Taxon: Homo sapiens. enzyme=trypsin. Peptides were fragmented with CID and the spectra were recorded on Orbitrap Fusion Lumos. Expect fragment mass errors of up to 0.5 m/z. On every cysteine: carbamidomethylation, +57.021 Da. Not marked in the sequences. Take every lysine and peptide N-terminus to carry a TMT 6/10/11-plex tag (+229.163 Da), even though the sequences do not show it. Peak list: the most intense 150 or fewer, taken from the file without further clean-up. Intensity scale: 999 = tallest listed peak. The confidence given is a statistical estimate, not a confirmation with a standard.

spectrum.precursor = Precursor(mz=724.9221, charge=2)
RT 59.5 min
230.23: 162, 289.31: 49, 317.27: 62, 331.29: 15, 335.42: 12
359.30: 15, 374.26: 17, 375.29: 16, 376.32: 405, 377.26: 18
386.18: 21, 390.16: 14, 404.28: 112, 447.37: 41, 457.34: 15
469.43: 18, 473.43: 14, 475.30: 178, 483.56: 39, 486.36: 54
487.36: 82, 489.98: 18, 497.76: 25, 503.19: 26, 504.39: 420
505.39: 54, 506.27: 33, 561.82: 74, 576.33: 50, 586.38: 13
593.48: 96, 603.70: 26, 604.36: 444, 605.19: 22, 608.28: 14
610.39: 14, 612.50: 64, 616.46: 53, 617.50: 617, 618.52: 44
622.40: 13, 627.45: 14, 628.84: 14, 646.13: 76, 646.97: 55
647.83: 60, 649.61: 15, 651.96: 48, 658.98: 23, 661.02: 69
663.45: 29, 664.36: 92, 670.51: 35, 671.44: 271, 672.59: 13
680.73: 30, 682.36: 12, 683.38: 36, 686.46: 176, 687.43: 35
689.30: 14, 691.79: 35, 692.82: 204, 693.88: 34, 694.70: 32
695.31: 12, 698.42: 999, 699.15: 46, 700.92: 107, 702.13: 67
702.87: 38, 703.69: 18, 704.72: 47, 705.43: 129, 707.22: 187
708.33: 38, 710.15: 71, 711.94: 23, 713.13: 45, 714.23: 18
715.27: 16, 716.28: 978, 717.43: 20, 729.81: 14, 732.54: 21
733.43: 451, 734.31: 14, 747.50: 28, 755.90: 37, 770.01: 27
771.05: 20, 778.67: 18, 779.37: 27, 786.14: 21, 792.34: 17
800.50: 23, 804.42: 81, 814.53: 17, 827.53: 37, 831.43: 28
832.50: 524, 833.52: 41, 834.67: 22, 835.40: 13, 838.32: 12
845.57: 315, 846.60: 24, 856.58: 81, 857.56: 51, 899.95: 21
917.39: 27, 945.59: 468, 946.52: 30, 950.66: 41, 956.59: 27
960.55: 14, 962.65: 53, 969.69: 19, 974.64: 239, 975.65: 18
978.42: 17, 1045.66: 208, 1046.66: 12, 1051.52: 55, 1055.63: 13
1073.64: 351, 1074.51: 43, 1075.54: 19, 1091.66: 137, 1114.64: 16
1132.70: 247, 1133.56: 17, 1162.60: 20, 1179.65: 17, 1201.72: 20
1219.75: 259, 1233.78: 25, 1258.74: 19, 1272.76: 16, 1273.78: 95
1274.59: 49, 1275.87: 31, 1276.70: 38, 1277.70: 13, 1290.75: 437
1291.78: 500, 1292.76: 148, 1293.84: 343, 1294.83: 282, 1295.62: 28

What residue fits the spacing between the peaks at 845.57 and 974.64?
The residue mass of glutamate (E) is 129.04, which matches the gap of 129.07.

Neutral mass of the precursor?
It is 1447.830 Da, since (m/z − 1.00728) × 2 gives that value.

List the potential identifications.
SSAEEVLQK
Probability: 99%

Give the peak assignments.
precursor-H2O(2+) 716.28, y3 617.50, b6 832.50, b7 945.59, b5 733.43, b4 604.36, y2 504.39, y1 or a2 376.32, b8 1073.64, y5 845.57, y8 1132.70, y6 974.64, y7 1045.66, b3 475.30, a5 705.43, b2 404.28, y2-NH3 487.36, b1 317.27, y2 M+1 505.39, y2-H2O 486.36, a4 576.33, a1 289.31, y3 M+1 618.52, b8 M+1 1074.51, b6 M+1 833.52, a3 447.37, y5-H2O 827.53, b7 M+1 946.52, y6-H2O 956.59, y5 M+1 846.60, b4 M+1 605.19, b2-H2O 386.18, y6 M+1 975.65, y8 M+1 1133.56, b5 M+1 734.31, y7 M+1 1046.66

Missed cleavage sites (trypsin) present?
There are none.

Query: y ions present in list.
y2, y3, y5, y6, y7 and y8.